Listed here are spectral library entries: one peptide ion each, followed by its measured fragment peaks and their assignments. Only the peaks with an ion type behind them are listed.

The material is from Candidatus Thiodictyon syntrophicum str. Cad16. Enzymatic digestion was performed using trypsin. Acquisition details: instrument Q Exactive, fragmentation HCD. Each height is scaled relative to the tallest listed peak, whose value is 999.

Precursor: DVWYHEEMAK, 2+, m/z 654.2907
> 129.102 140 [y1-H2O]
> 130.086 150 [y1-NH3]
> 136.076 30 [Y immonium]
> 147.113 227 [y1]
> 159.091 999 [W immonium]
> 187.107 451 [a2]
> 200.140 36 [y2-H2O]
> 215.102 46 [b2]
> 218.149 46 [y2]
> 267.109 47 [internal-HE]
> 301.129 30 [internal-YH]
> 349.190 59 [y3]
> 372.670 187 [y6++]
> 396.151 49 [internal-HEE]
> 401.181 121 [b3]
> 478.234 58 [y4]
> 538.728 185 [y8-NH3++]
> 547.242 261 [y8++]
> 607.275 221 [y5]
> 744.336 471 [y6]
> 907.396 539 [y7]
> 959.389 67 [b7]
> 1093.482 261 [y8]
Confidence in the match: 0.99

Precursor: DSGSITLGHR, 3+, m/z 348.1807
> 158.092 40 [y1-NH3]
> 173.129 261 [internal-SI-CO]
> 175.071 389 [a2]
> 175.119 397 [y1]
> 185.055 55 [b2-H2O]
> 185.103 47 [y3++]
> 187.144 219 [internal-IT-CO]
> 195.087 91 [internal-GH]
> 197.128 64 [internal-IT-H2O]
> 201.124 61 [internal-SI]
> 203.066 52 [b2]
> 215.139 42 [internal-IT]
> 242.077 58 [b3-H2O]
> 292.168 78 [y5++]
> 312.177 154 [y2]
> 339.706 50 [y6-H2O++]
> 369.199 787 [y3]
> 482.281 442 [y4]
> 565.323 49 [y5-H2O]
> 583.330 999 [y5]
Confidence in the match: 0.99

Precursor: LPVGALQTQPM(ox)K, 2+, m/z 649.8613
> 129.102 68 [y1-H2O]
> 169.134 571 [internal-PV-CO]
> 183.149 468 [a2]
> 197.128 117 [internal-PV]
> 211.144 548 [b2]
> 242.150 98 [internal-LQ]
> 254.149 157 [internal-PVG]
> 325.187 357 [internal-PVGA]
> 327.202 121 [y3-CH4SO]
> 391.201 999 [y3]
> 410.275 158 [a5]
> 438.270 367 [b5]
> 561.321 177 [y11-CH4SO++]
> 566.329 126 [internal-PVGALQ]
> 584.317 96 [y11-H2O++]
> 593.317 596 [y11++]
> 617.861 367 [p-CH4SO++]
> 620.307 114 [y5]
> 797.452 133 [y7-CH4SO]
> 861.447 114 [y7]
> 908.519 116 [b9]
> 925.509 641 [y9-CH4SO]
> 989.505 705 [y9]
> 1024.580 332 [y10-CH4SO]
> 1088.578 401 [y10]
> 1121.635 106 [y11-CH4SO]
Confidence in the match: 0.99

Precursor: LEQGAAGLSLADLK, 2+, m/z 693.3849
> 129.102 97 [y1-H2O]
> 147.112 136 [y1]
> 215.139 999 [a2]
> 243.133 177 [b2]
> 260.196 224 [y2]
> 563.316 570 [y12-H2O++]
> 646.377 322 [y6]
> 816.482 882 [y8]
> 887.517 874 [y9]
> 958.556 182 [y10]
> 1015.577 698 [y11]
> 1126.607 252 [y12-NH3]
Confidence in the match: 0.99